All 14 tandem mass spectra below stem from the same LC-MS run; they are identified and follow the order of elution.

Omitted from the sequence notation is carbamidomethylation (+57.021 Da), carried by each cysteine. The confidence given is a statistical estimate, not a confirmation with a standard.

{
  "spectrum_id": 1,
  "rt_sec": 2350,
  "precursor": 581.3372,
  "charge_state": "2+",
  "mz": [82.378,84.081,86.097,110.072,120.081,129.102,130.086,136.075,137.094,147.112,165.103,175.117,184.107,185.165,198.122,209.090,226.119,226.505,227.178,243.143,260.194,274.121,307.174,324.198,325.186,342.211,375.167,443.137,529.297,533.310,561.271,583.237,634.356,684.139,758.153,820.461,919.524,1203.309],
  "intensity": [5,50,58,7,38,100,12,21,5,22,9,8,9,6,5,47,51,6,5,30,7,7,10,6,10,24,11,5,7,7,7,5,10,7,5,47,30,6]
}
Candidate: NKVSVTCLIK (very strong)
Fragment assignments: 129.10 (y1-H2O), 86.10 (imm(L/I)), 226.12 (b2-NH3), 84.08 (imm(K-NH3)), 820.46 (y7), 243.14 (b2), 919.52 (y8), 342.21 (b3), 147.11 (y1), 130.09 (y1-NH3), 375.17 (internal TCL), 325.19 (b3-NH3), 634.36 (y5), 260.19 (y2), 533.31 (y4), 274.12 (internal CL), 324.20 (b3-H2O)

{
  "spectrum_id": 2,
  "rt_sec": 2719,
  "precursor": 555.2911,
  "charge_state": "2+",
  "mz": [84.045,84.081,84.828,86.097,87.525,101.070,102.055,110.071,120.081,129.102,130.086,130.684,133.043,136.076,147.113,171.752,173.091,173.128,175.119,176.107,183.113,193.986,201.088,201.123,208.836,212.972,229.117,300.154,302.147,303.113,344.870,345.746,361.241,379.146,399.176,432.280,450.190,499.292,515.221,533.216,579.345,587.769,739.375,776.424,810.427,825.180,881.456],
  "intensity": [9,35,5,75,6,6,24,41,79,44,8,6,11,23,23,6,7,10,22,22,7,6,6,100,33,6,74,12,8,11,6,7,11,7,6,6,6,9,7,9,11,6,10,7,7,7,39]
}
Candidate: VEAACFATIK (very strong)
Fragment assignments: 201.12 (a2), 120.08 (imm(F)), 86.10 (imm(L/I)), 229.12 (b2), 129.10 (y1-H2O), 881.46 (y8), 84.08 (imm(K-NH3)), 102.06 (imm(E)), 147.11 (y1), 300.15 (b3), 133.04 (imm(C(cam))), 579.35 (y5), 361.24 (y3), 303.11 (internal AAC), 739.38 (y6), 84.05 (imm(E-H2O)), 130.09 (y1-NH3), 810.43 (y7), 173.09 (internal AT), 432.28 (y4), 201.09 (internal EA)

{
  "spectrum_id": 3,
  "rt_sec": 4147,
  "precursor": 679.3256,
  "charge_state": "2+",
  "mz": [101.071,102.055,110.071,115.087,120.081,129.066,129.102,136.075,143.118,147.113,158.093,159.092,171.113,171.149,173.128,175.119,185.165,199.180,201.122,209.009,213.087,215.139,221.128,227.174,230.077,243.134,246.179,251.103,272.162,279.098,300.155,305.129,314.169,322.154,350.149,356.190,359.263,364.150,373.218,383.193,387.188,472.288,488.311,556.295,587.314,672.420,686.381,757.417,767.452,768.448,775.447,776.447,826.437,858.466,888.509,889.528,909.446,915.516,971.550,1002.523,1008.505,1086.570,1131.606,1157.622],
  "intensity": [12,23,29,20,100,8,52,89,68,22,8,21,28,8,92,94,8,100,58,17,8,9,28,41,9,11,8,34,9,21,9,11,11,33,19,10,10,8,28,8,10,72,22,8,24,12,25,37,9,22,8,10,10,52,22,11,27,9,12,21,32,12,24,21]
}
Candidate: WYVLQTNYDR (strong)
Fragment assignments: 175.12 (y1), 136.08 (imm(Y)), 322.15 (a2), 1008.51 (y8), 909.45 (y7), 159.09 (imm(W)), 350.15 (b2), 101.07 (imm(Q)), 158.09 (y1-NH3)
Probably mixed in: SLADLTAVDVPTR (2+, m/z 679.36): 201.12 (b2), 272.16 (b3), 373.22 (y3), 387.19 (b4), 472.29 (y4), 587.31 (y5), 686.38 (y6), 757.42 (y7), 858.47 (y8), 971.55 (y9), 1157.62 (y11)

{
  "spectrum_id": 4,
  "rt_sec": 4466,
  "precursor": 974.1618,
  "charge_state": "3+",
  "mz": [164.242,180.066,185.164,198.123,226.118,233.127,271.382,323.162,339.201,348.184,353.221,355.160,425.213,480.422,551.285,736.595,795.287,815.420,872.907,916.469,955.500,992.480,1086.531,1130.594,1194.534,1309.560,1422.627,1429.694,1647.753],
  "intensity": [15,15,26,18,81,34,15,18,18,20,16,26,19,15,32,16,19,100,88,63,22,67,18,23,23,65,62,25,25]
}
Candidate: IVQTYHVNMAGTNPYTTITPQEINSK (strong)
Fragment assignments: 815.42 (y7), 916.47 (y8), 355.16 (internal PQE), 185.16 (a2), 1429.69 (b13), 1130.59 (y10), 955.50 (b8), 348.18 (y3), 1086.53 (b9)

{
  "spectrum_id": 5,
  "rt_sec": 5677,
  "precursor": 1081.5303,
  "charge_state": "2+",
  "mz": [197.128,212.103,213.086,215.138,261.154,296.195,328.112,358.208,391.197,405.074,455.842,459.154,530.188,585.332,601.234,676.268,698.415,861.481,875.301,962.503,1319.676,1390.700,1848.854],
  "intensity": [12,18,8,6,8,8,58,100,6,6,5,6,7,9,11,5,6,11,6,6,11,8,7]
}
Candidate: LTVPDDMAANCIYLNIPNK (very strong)
Fragment assignments: 358.21 (y3), 328.11 (internal PDD), 212.10 (internal PN), 197.13 (b2-H2O), 1319.68 (y11), 861.48 (y7), 585.33 (y5), 1390.70 (y12), 261.15 (y2), 296.20 (b3-H2O), 213.09 (internal PD), 530.19 (internal PDDMA), 1848.85 (y16), 215.14 (b2), 391.20 (internal YLN), 698.42 (y6), 459.15 (internal PDDM)

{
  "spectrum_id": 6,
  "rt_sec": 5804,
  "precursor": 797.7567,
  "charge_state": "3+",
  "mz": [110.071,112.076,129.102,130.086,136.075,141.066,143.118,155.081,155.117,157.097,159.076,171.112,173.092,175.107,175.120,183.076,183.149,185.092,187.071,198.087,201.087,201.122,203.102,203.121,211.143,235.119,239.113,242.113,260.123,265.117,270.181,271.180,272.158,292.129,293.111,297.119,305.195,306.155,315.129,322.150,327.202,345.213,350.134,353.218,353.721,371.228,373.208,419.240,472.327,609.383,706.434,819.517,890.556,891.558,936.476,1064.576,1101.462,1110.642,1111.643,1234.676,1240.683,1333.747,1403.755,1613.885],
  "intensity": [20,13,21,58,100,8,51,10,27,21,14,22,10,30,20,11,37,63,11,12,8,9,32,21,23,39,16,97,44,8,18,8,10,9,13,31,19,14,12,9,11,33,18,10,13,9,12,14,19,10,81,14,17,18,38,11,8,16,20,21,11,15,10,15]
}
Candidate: EANMEGIVTIVGLKPETTYAVR (strong)
Fragment assignments: 136.08 (imm(Y)), 936.48 (y8), 297.12 (b3-H2O), 1234.68 (y11), 175.12 (y1), 1333.75 (y12), 315.13 (b3), 1064.58 (y9), 183.08 (b2-H2O), 173.09 (a2), 201.09 (b2)
Probably mixed in: TTGIVMDSGDGVTHTVPIYEGYALPHAILR (4+, m/z 796.66): 203.10 (b2), 260.12 (b3), 373.21 (b4), 472.33 (y4), 609.38 (y5), 706.43 (y6), 819.52 (y7), 890.56 (y8), 1110.64 (y10)

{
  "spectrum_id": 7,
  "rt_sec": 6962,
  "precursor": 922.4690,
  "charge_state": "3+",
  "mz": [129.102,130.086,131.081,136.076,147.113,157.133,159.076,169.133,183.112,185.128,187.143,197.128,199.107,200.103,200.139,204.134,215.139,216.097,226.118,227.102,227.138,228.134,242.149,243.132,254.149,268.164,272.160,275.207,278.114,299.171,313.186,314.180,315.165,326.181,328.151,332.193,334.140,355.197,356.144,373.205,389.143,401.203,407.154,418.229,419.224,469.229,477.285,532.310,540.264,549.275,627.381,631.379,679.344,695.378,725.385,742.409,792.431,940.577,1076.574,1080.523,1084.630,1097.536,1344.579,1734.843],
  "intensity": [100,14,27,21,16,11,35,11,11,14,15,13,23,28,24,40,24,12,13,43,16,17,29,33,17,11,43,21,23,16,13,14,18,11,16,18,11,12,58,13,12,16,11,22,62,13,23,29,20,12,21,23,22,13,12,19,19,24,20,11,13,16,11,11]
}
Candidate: SALEYNIFEGMECHGSPLVVISQGK (strong)
Fragment assignments: 129.10 (y1-H2O), 419.22 (y4), 272.16 (b3), 204.13 (y2), 159.08 (b2), 532.31 (y5), 131.08 (a2), 940.58 (y9), 631.38 (y6), 136.08 (imm(Y)), 315.17 (y3-NH3), 332.19 (y3), 254.15 (b3-H2O), 147.11 (y1), 401.20 (b4), 314.18 (y3-H2O), 130.09 (y1-NH3), 373.21 (a4), 1084.63 (y11), 355.20 (internal GSPL), 389.14 (internal EYN-H2O), 407.15 (internal EYN), 334.14 (internal FEG)

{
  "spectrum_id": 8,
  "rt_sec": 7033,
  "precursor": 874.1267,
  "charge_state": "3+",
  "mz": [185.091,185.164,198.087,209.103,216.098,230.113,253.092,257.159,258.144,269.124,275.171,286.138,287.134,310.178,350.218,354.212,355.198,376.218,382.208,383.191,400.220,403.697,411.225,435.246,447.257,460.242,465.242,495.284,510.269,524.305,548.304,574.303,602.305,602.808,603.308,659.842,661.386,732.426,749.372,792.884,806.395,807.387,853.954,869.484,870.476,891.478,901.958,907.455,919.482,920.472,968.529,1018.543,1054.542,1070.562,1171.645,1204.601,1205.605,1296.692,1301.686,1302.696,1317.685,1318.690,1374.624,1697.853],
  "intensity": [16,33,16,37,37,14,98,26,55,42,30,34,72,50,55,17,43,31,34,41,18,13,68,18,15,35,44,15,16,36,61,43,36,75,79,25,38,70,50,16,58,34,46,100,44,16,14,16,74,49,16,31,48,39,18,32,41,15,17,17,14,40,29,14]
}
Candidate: QSALISWQPPRAEIENYILTYK (strong)
Fragment assignments: 287.13 (b3), 411.23 (y3), 310.18 (y2), 1054.54 (y17++), 853.95 (b15++), 269.12 (b3-H2O), 383.19 (b4-NH3), 1318.69 (b12-NH3), 216.10 (b2), 524.31 (y4), 382.21 (b4-H2O), 659.84 (b12-NH3++), 400.22 (b4), 198.09 (b2-H2O), 495.28 (b5-H2O), 1317.69 (b12-H2O), 901.96 (b16-H2O++)

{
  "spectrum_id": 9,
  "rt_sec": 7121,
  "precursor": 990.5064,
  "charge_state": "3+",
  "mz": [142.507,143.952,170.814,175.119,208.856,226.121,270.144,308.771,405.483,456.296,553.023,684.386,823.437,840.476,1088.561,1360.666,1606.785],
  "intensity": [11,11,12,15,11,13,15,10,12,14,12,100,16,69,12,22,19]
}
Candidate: HKSEVEIPATVTAFVFEEDGVPMPALR (strong)
Fragment assignments: 684.39 (y6), 840.48 (y8), 1360.67 (y12), 1606.79 (y14), 823.44 (b7), 270.14 (internal PAT), 175.12 (y1), 456.30 (y4)

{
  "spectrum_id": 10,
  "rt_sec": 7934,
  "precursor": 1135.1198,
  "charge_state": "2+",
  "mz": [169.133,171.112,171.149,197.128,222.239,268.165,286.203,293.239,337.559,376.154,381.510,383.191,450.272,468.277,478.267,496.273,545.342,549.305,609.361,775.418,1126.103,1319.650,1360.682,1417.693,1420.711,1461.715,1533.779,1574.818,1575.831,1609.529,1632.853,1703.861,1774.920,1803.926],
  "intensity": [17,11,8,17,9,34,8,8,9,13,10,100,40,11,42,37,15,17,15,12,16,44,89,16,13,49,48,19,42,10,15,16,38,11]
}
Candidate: QPLGVAAVITPWNFPSAMITR (strong)
Fragment assignments: 1533.78 (y13), 1319.65 (y11), 478.27 (b5-NH3), 1774.92 (y16), 268.17 (internal PLG), 1574.82 (b15-NH3), 549.31 (b6-NH3), 1126.10 (parent-H2O++), 1703.86 (y15), 1632.85 (y14), 1420.71 (y12), 775.42 (y7)

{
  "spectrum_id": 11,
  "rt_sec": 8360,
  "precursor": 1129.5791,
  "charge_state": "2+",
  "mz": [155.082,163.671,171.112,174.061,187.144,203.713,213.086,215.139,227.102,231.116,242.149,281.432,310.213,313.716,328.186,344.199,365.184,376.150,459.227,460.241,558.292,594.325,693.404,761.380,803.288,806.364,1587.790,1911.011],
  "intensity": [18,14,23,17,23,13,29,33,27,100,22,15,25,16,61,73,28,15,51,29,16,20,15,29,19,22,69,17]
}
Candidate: MVLVDLPGVINTVTSGMAPDTK (strong)
Fragment assignments: 231.12 (b2), 344.20 (b3), 1587.79 (y16), 328.19 (internal LVD), 460.24 (y4), 806.36 (y8), 558.29 (b5)

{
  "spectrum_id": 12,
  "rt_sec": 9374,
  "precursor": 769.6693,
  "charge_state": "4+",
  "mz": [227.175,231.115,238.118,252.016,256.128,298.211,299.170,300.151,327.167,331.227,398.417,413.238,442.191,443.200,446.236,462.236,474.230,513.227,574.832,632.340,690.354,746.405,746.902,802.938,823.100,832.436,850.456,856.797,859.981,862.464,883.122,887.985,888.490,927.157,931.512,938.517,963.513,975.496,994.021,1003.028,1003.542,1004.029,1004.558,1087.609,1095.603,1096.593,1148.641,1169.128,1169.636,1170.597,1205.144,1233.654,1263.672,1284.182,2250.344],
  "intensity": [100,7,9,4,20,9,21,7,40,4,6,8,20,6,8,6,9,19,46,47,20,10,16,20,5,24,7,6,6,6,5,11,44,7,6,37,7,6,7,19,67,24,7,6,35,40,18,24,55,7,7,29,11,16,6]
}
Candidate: LLADPTGAFGKETGLLLDDSLVSLFGNRR (strong)
Fragment assignments: 227.18 (b2), 1169.64 (y21++ M+1), 632.34 (y11++), 574.83 (y10++), 888.49 (y25+++), 327.17 (internal PTGA), 938.52 (y17++), 1095.60 (y20++), 832.44 (y7-NH3), 1169.13 (y21++), 802.94 (y14++), 256.13 (internal PTG), 1003.03 (y18++), 1148.64 (y10), 746.90 (y13++ M+1), 1263.67 (y11), 887.99 (y16++), 746.41 (y13++), 474.23 (internal PTGAF), 298.21 (b3), 238.12 (internal PTG-H2O), 413.24 (b4), 1205.14 (b24-H2O++), 994.02 (y18-H2O++), 931.51 (y8-NH3), 462.24 (internal FGKE)

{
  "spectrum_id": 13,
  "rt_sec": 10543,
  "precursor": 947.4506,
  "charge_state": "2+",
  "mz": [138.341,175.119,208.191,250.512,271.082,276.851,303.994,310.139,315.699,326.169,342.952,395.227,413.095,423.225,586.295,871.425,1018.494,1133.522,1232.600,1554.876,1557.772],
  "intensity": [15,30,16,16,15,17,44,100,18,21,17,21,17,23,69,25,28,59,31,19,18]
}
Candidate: (pyro)-QQPPDLVDFAVDYFTR (strong)
Fragment assignments: 310.14 (internal PPD), 586.30 (y4), 1133.52 (y9), 1232.60 (y10), 175.12 (y1), 1018.49 (y8), 871.43 (y7), 423.23 (internal PPDL), 326.17 (internal PDL), 1557.77 (y13)

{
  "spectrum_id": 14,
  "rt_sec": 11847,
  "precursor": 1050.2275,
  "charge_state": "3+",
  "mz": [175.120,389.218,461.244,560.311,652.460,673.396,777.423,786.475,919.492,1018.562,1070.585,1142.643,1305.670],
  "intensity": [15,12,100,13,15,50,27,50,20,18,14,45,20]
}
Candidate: VPGPVQQALQSAEMNLDEVEQVILVGGATR (strong)
Fragment assignments: 461.24 (y5), 786.48 (y8), 673.40 (y7), 1142.64 (y11), 777.42 (b8), 1305.67 (b13), 1018.56 (b10), 175.12 (y1), 560.31 (y6)

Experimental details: Taxon: Felis catus. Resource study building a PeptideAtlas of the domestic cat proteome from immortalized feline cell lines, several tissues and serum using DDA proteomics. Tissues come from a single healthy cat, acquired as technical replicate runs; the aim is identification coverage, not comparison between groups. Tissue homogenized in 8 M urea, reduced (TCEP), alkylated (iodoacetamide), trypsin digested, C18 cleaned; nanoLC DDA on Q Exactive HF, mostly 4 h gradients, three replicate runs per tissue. Sample conditions: material: brain tissue; health: healthy. Protease used: trypsin. Fragmentation: HCD; instrument: Q Exactive HF.